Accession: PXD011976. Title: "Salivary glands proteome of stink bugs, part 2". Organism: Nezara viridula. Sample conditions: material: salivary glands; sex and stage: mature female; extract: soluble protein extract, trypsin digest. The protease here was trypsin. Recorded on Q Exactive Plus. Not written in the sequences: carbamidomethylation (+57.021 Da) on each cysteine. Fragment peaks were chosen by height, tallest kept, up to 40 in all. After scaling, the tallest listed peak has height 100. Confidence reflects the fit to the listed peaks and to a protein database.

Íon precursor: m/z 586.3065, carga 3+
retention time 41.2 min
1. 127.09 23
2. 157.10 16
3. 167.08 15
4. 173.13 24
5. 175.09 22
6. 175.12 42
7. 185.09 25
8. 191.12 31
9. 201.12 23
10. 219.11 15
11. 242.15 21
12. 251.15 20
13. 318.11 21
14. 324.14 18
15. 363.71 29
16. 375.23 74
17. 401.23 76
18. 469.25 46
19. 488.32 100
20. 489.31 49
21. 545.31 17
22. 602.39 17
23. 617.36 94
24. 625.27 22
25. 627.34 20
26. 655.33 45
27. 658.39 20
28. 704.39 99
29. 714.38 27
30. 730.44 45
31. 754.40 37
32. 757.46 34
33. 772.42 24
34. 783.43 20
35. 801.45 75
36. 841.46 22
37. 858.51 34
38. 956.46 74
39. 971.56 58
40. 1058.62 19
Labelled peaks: 175.12: y1; 375.23: y3; 488.32: y4; 617.36: y5; 704.39: y6; 801.45: y7; 401.23: y7++; 219.11: b2; 469.25: b4; 655.33: b5; 754.40: b6; 956.46: b8; 783.43: y7-H2O; 191.12: a2; 627.34: a5; 157.10: int(PS-CO); 167.08: int(PS-H2O); 185.09: int(PS); 251.15: int(IH); 324.14: int(HW)
Plausible peptides:
- AFIHWVSDPSEITVR | 99%
Formula: C81H121N21O23; Theoretical neutral mass: 1755.8944 Da; Intensity explained: 63%; Backbone bonds with an ion: 10 of 14; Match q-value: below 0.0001; Protein match: glutamine--tRNA ligase (NEZAVI_LOCUS9727, A0A9P0HEG5)
Probable second peptide in the scan: LSLQQLTQLK, 2+, precursor 586.36. Ions: 201.12: b2; 602.39: y5; 730.44: y6; 858.51: y7; 1058.62: y9